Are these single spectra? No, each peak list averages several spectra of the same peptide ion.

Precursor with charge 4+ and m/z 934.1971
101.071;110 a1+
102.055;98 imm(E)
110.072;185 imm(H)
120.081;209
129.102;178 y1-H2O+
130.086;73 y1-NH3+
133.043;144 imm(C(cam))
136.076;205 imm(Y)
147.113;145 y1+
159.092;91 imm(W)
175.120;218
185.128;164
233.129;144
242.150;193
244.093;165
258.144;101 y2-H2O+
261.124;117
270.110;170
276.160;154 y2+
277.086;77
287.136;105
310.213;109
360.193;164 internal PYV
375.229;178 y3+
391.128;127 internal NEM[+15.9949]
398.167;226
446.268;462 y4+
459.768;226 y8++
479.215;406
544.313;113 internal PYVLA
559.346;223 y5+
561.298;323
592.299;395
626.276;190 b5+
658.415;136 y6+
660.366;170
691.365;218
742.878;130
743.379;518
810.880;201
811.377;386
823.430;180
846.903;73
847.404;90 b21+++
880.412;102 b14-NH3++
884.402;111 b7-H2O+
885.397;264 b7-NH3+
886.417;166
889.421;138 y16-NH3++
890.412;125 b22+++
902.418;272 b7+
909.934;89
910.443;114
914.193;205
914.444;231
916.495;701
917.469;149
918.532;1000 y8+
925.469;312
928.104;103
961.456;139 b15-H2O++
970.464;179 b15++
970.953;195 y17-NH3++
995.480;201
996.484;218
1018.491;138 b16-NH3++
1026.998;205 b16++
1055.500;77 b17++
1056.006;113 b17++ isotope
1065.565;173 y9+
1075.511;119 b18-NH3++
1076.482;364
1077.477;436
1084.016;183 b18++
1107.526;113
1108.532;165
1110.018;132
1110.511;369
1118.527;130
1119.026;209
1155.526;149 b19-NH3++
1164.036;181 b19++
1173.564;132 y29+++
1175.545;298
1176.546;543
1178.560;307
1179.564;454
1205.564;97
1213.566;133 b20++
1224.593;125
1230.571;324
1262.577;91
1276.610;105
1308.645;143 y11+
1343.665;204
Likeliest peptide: QSWHSYIPYTDRIEYLGGC[+57.0215]VNEM[+15.9949]PYVLAVEK
How sure: 0.99
Molecular formula: C169H249N41O51S2
Monoisotopic mass: 3732.7593 Da
Bonds covered: 18 of 30

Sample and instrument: Sample: Escherichia coli. Dissociation method: HCD.